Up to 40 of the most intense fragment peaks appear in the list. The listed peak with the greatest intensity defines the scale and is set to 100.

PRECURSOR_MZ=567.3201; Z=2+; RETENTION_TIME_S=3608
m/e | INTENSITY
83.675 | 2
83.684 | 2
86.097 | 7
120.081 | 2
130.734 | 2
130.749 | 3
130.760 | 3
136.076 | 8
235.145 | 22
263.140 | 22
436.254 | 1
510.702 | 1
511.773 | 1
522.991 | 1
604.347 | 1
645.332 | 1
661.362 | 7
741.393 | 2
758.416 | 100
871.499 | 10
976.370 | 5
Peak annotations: 758.416 [y7], 263.140 [b2], 235.145 [a2], 871.499 [y8], 136.076 [immonium Y], 86.097 [immonium L/I], 661.362 [y6], 741.393 [y7-17], 604.347 [y5], 436.254 [y8^2+]
Rank 1: VYLPGSRQTL
Certainty: highly likely, 90%
Theoretical neutral mass: 1132.6241 Da
Precursor error: +1.4 ppm
Residues the ladder does not order: V1-Y2, S6-L10

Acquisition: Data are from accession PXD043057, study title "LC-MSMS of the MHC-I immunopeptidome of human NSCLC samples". Sample from Homo sapiens. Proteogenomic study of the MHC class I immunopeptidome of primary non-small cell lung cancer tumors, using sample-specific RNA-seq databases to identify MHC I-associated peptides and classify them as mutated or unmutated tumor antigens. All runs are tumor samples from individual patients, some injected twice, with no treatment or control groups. Conditions of this sample: material: lung tumor tissue; clinical group: non-small cell lung carcinoma; extract: MHC class I immunoprecipitation (W6/32), eluted peptides. The peptides were measured without protease digestion. Instrument for these spectra: orbitrap.